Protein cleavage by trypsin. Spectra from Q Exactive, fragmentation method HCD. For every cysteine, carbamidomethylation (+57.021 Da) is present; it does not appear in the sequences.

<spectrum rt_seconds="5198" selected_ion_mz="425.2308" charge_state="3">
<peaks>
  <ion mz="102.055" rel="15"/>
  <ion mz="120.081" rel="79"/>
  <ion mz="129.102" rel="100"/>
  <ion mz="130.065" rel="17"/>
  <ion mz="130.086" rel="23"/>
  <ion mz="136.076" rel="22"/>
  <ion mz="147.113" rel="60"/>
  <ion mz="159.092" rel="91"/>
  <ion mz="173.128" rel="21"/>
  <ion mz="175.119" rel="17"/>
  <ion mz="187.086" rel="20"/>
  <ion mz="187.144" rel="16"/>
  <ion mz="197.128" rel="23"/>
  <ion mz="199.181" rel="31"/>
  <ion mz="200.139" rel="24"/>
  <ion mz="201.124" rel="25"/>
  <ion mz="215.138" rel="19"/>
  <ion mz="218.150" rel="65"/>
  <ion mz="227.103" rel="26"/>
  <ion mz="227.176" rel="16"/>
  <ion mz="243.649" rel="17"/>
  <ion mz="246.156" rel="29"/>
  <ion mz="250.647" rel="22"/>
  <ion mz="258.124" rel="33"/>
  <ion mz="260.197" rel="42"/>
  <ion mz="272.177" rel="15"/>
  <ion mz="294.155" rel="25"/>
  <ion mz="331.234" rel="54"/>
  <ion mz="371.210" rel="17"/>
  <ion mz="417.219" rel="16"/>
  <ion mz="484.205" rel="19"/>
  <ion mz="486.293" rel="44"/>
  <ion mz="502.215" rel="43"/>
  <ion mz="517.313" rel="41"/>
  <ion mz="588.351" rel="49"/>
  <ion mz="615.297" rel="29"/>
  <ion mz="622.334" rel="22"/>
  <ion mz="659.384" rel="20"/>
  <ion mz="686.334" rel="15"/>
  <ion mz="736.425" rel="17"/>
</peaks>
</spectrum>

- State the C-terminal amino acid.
  The residue is lysine (K).

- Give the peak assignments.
  147.113 = y1, 218.150 = y2, 331.234 = y3, 517.313 = y4, 588.351 = y5, 659.384 = y6, 502.215 = b4, 615.297 = b5, 686.334 = b6, 129.102 = y1-H2O, 130.086 = y1-NH3, 200.139 = y2-H2O, 201.124 = y2-NH3, 250.647 = y4-NH3^2+, 484.205 = b4-H2O, 258.124 = internal AW, 371.210 = internal AWL, 102.055 = Imm-E, 159.092 = Imm-W

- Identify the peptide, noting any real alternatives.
  DEKEIAAWLAK (confident)